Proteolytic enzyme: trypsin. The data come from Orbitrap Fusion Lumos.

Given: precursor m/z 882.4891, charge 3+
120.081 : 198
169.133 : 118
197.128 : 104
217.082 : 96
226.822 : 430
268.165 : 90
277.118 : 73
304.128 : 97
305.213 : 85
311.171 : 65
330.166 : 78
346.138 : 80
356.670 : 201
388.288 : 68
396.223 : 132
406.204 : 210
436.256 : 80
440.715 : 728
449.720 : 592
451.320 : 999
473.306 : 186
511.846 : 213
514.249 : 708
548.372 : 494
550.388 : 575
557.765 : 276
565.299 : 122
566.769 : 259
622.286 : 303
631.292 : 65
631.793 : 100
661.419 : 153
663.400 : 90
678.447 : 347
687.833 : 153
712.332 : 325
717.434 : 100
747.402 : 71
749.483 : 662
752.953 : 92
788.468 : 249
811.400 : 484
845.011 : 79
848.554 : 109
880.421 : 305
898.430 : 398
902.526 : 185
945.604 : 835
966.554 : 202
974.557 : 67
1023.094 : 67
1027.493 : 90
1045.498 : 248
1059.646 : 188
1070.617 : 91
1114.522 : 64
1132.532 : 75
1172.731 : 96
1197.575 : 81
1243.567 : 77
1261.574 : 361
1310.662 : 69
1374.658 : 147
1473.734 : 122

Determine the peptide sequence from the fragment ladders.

For precursor m/z 882.4891 and charge 3+: neutral mass 2644.445 Da.

For the y series, read from the C-terminus and start from water plus a proton (19.018):
y1 451.320: +432.302 = K(+304.21)
y2 550.388: +99.068 = V
y3 678.447: +128.059 = Q
y4 749.483: +71.036 = A
y5 848.554: +99.071 = V
y6 945.604: +97.050 = P
y7 1059.646: +114.042 = N
y8 1172.731: +113.085 = L/I
From: last y ion; to: whole peptide (MH+); difference: 1472.72 = a gap, not read here

Start at 1.007 (a proton) and follow the b series from the N-terminus:
b1 436.256: +435.249 = M with the terminal +304.21
b2 565.299: +129.043 = E
b3 712.332: +147.033 = M(+15.99)
b4 811.400: +99.068 = V
b5 898.430: +87.030 = S
b6 1045.498: +147.068 = F
b7 1132.532: +87.034 = S
b8 1261.574: +129.042 = E
b9 1374.658: +113.084 = L/I
b10 1473.734: +99.076 = V

The match is the peptide (tmtpro)-MEM(ox)VSFSELVLNPVAQVK(tmtpro). Its calculated mass is 2644.447 Da. Telling L from I takes more than these masses.

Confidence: 0.99
Interpreted peaks: 451.320 = y1, 945.604 = y6, 749.483 = y4, 550.388 = y2, 811.400 = b4, 898.430 = b5, 1261.574 = b8, 678.447 = y3, 712.332 = b3, 880.421 = b5-18, 1045.498 = b6, 120.081 = imm. F, 1059.646 = y7, 473.306 = y6^2+, 661.419 = y3-17, 1374.658 = b9, 396.223 = internal PVAQ, 565.299 = b2, 1473.734 = b10, 169.133 = internal PV-28, 848.554 = y5, 197.128 = internal PV, 1172.731 = y8, 217.082 = internal SE, 268.165 = internal PVA, 1027.493 = b6-18, 305.213 = cleaved tag, 1197.575 = b8-64, 436.256 = b1, 330.166 = internal SEL, 1243.567 = b8-18, 1132.532 = b7, 747.402 = b4-64, 1310.662 = b9-64, 311.171 = internal NPV, 1114.522 = b7-18